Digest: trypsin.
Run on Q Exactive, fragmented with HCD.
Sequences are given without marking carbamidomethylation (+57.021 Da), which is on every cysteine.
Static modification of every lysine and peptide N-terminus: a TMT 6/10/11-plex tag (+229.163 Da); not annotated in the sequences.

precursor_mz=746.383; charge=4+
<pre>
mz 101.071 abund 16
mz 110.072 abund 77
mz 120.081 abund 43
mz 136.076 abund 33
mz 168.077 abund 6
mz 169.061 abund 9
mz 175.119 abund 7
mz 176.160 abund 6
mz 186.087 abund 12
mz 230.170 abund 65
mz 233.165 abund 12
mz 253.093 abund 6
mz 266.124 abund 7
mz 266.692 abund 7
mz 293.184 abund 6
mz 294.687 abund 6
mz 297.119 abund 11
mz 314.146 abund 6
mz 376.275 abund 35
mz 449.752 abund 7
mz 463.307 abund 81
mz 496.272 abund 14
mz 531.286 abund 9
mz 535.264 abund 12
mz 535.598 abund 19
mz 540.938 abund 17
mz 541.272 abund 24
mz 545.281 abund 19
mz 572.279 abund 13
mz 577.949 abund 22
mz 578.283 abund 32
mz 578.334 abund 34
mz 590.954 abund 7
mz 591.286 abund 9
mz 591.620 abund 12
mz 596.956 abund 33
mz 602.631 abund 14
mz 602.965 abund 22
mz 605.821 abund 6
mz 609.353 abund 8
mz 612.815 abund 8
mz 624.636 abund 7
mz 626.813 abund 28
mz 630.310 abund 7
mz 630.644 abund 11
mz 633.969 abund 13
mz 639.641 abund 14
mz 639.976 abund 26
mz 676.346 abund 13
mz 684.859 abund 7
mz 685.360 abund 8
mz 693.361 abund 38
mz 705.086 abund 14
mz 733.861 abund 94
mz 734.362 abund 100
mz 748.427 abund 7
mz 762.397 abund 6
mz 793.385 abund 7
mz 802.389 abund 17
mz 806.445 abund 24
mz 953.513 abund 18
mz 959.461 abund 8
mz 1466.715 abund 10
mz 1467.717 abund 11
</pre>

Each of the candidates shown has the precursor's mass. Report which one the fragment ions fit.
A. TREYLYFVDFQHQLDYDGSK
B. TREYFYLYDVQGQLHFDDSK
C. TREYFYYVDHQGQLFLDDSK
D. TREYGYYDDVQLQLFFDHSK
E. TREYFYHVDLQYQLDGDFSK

Answer: C, TREYFYYVDHQGQLFLDDSK. Count the b and y ions that match: 2 for A, 6 for B, 16 for C, 2 for D and 4 for E.

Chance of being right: 99%
Marked peaks: 734.362 b_9++ isotope; 733.861 b_9++; 463.307 y_2; 110.072 imm H; 230.170 tag ion; 120.081 imm F; 693.361 y_4; 376.275 y_1; 578.334 y_3; 596.956 b_12+++; 136.076 imm Y; 578.283 b_11+++ isotope; 626.813 b_7++; 639.976 b_13+++ isotope; 806.445 y_5; 577.949 b_11+++; 535.598 b_10+++ isotope; 545.281 b_6++; 953.513 y_6; 802.389 b_10++; 101.071 imm Q; 639.641 b_13+++; 676.346 b_8++; 535.264 b_10+++; 186.087 int QG; 1467.717 b_9 isotope; 1466.715 b_9; 266.124 int HQ; 793.385 b_10-H2O++; 253.093 int DH; 762.397 b_4-NH3; 314.146 int QGQ